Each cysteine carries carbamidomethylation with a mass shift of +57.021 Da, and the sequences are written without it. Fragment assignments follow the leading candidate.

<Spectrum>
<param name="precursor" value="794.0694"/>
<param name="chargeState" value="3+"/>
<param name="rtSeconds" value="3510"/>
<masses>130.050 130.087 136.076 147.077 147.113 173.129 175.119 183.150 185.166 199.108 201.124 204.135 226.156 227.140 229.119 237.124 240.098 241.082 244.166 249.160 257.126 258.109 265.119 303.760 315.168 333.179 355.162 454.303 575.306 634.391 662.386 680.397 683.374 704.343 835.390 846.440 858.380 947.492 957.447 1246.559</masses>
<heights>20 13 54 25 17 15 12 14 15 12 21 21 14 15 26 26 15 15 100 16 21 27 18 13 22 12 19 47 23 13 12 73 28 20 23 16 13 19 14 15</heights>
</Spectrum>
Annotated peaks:
y1 147.113
y2 244.166
y4 454.303
y7 683.374
y8 846.440
y9 947.492
b2 265.119
y1-17 130.087
y2-18 226.156
y2-17 227.140
a2 237.124
Imm-Y 136.076
Rank 1: YTPTQQGSMQVLVTYGGDPIPK
Estimated probability: 0.90
PTMs: none
Calculated mass: 2379.1780 Da
Precursor mass error: +3.5 ppm
Cleavages seen: 7 of 21
Species: Equus caballus
Order taken from the database: Y1-T2, P3-V13, G16-D18, P19-I20

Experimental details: The origin of the sample is Equus caballus. Experimental condition: material: dental pulp of cheek tooth; extract: guanidine hydrochloride extract. Digested with trypsin. MS used: Q Exactive HF.